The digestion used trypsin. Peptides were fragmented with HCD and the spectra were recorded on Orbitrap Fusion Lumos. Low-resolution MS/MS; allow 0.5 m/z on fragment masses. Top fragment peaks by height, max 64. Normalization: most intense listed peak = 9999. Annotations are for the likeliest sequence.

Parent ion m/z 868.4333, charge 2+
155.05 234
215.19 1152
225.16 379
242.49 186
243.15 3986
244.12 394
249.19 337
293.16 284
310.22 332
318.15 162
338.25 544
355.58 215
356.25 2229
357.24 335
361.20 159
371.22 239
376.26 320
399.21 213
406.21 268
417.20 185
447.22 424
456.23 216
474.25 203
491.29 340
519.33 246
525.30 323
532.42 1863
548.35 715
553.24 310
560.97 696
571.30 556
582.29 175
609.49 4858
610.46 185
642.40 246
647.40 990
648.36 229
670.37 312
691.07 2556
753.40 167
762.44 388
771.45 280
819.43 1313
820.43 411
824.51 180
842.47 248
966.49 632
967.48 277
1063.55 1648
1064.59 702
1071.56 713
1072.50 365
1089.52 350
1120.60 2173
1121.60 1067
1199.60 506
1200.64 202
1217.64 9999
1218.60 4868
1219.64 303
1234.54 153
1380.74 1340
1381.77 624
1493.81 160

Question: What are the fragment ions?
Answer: a2 = 215.19, b2-H2O = 225.16, b2 = 243.15, b3-H2O = 338.25, b3 = 356.25, b3 M+1 = 357.24, y4 = 376.26, y5 = 447.22, a4 = 491.29, b4 = 519.33, y11++ = 532.42, y6 = 548.35, y12++ = 560.97, y13++ = 609.49, y7 = 647.40, y7 M+1 = 648.36, y14++ = 691.07, y8 = 762.44, y9 = 819.43, y9 M+1 = 820.43, y10 = 966.49, y10 M+1 = 967.48, y11 = 1063.55, y11 M+1 = 1064.59, b10-H2O = 1071.56, b10-H2O M+1 = 1072.50, b10 = 1089.52, y12 = 1120.60, y12 M+1 = 1121.60, y13-H2O = 1199.60, y13 = 1217.64, y13 M+1 = 1218.60, y14 = 1380.74, y14 M+1 = 1381.77, y15 = 1493.81

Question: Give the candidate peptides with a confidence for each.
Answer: ELIYPGPFGDVTAGGDK
Probability correct: 0.99

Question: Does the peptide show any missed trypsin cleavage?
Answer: None were missed.

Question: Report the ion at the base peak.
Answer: m/z 1217.64 corresponds to y13, i.e. the last 13 residues (PGPFGDVTAGGDK), charge 1+.

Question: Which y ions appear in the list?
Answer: y4, y5, y6, y7, y8, y9, y10, y11, y12, y13, y14 and y15.

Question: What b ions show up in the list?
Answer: b2, b3, b4 and b10.